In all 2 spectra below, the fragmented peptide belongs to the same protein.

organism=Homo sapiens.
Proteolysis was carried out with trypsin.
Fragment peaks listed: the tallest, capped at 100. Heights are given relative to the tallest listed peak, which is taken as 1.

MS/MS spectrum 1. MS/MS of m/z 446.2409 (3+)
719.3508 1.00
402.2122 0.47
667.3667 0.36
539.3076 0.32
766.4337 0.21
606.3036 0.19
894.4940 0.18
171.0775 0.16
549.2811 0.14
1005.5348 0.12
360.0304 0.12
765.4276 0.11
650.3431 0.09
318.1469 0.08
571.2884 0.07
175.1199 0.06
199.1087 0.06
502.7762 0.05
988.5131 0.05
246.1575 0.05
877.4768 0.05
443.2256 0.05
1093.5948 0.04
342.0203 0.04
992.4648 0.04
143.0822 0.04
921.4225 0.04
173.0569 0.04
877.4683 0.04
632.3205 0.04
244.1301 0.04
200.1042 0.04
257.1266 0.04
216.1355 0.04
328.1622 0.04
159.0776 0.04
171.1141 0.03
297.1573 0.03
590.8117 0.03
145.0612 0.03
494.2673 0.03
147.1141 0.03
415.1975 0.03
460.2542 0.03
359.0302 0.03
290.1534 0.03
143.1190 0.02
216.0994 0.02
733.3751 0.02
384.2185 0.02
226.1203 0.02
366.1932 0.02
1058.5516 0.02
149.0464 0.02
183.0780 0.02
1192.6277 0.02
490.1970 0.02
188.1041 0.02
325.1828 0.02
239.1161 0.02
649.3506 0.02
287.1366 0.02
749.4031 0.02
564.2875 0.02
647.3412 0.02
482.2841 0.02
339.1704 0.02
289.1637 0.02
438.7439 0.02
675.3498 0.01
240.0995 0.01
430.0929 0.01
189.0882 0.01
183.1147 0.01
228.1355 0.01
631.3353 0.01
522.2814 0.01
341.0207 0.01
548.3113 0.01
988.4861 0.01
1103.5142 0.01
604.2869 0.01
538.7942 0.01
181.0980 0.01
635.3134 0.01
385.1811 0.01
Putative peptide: [+57.0215]-VSAQQVQGVHAR - 0.90
Labelled peaks:
y1	175.1199
a2	216.1355
b2-H2O	226.1203
b2	244.1301
y2	246.1575
internal SAQ	287.1366
b3-H2O	297.1573
internal AQQ	328.1622
y3-NH3	366.1932
internal SAQQ	415.1975
b4	443.2256
y4	482.2841
y5-NH3	522.2814
y5	539.3076
b5	571.2884
y11^2+	590.8117
y6-NH3	650.3431
y6	667.3667
y7-NH3	749.4031
y7	766.4337
y8-NH3	877.4683
y8	894.4940
y9-NH3	1005.5348
y10	1093.5948

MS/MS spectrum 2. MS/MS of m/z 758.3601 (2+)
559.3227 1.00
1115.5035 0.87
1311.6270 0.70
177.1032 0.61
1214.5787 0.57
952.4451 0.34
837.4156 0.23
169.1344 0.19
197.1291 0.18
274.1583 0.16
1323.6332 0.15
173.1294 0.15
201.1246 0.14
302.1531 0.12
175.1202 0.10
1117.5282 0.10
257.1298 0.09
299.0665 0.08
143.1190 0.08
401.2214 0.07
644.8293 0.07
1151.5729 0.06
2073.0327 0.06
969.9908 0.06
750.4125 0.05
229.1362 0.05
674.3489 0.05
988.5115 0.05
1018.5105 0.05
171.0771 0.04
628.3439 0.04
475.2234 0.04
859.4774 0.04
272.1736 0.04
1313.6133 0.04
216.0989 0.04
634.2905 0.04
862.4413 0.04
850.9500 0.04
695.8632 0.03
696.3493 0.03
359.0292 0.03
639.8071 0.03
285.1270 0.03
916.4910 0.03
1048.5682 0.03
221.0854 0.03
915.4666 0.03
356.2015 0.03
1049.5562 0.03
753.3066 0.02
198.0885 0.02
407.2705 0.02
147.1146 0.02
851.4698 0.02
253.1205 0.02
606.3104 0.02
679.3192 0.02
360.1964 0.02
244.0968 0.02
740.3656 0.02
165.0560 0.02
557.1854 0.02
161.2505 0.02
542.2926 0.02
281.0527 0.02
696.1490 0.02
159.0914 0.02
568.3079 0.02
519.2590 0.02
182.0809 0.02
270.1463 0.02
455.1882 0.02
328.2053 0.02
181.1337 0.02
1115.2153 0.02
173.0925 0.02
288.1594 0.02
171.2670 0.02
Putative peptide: GFPVYDYDPSSLR - 0.99
Labelled peaks:
internal PV-CO	169.1344
internal SL-CO	173.1294
y1	175.1202
a2	177.1032
internal PV	197.1291
internal SL	201.1246
internal SSL-H2O	270.1463
a3	274.1583
internal SSL	288.1594
b3	302.1531
internal PVY	360.1964
b4	401.2214
internal PVYD	475.2234
y5-NH3	542.2926
y5	559.3227
y6	674.3489
b6	679.3192
y7	837.4156
y8	952.4451
y9	1115.5035
y10	1214.5787
y11	1311.6270

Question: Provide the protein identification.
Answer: Secreted phosphoprotein 24 (SPP2, Q13103).

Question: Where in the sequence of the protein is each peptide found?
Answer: GFPVYDYDPSSLR (29-41), VSAQQVQGVHAR (122-133).

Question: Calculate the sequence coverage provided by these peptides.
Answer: They cover 12% of the protein, 25 of its 211 residues.